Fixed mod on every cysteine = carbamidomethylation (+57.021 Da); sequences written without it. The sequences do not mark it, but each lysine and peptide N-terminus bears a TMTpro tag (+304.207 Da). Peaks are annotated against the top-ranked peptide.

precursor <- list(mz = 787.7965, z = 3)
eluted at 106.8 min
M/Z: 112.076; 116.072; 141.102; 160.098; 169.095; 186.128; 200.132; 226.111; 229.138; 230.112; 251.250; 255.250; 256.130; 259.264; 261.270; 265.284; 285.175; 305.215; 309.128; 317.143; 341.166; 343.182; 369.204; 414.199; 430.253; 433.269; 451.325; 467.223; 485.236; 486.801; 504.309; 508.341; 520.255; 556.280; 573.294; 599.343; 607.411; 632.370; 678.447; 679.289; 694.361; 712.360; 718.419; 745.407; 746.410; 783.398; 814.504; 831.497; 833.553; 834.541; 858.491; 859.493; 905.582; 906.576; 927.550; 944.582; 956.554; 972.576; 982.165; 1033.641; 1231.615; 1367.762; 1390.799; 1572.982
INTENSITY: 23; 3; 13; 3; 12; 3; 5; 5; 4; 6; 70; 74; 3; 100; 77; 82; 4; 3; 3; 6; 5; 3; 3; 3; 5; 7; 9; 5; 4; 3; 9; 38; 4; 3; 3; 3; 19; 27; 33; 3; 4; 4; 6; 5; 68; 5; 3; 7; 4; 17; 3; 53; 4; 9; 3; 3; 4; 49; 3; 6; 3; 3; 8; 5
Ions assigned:
508.341	y2 +GK
607.411	y3 +V
678.447	y4 +A
834.541	y5 +R
905.582	y6 +A
1033.641	y8 +GA
433.269	b2 +GA
504.309	b3 +A
632.370	b4 +Q
746.410	b5 +N
859.493	b6 +I
972.576	b7 +I
956.554	y17-NH3^2
1367.762	b12-H2O
718.419	a5
831.497	a6
944.582	a7
230.112	internal TGA
256.130	internal PAS
317.143	internal ASTG
414.199	internal PASTG
485.236	internal PASTGA
305.215	cleaved tag
Leading candidate: GAAQNIIPASTGAARAVGK - very high
Calculated mass: 2360.3785 Da
Error: -4.6 ppm
Explained intensity: 39%
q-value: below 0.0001
Measured neutral mass: 2360.368 Da
Residues the ladder does not order: G1-A2, P8-T11, G12-A13, G18-K19

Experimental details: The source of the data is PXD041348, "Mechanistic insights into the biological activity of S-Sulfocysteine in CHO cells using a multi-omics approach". Sampled organism(s): Cricetulus griseus. Protease: trypsin. MS/MS acquired on timsTOF Pro.